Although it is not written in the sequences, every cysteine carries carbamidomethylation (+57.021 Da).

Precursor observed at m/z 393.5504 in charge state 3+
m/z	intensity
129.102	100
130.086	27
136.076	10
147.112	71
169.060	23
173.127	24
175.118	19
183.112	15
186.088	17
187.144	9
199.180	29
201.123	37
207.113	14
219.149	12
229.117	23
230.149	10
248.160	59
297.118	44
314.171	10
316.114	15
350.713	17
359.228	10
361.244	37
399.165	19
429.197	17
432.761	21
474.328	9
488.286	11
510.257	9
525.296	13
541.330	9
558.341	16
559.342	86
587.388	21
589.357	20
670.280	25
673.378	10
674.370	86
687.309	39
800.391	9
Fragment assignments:
  129.102 y1-H2O
  147.112 y1
  248.160 y2
  297.118 b3-H2O
  687.309 b6-H2O
  361.244 y3
  130.086 y1-NH3
  169.060 b2-H2O
  432.761 y7 2+
  589.357 y5
  350.713 y6-NH3 2+
  359.228 y6 2+
  230.149 y2-H2O
  474.328 y4
  800.391 b7-H2O
Proposed sequence: EGQFKDIITK (very strong, 99%)
Molecular formula: C53H87N13O17
Monoisotopic mass: 1177.6343 Da
Precursor mass error: -4.2 ppm
Measured neutral mass: 1177.629 Da
Order not shown by the fragments: E1-Q3

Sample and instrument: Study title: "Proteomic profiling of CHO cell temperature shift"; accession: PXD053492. organism=Cricetulus griseus. Protease: trypsin. Measured on Orbitrap Eclipse (HCD).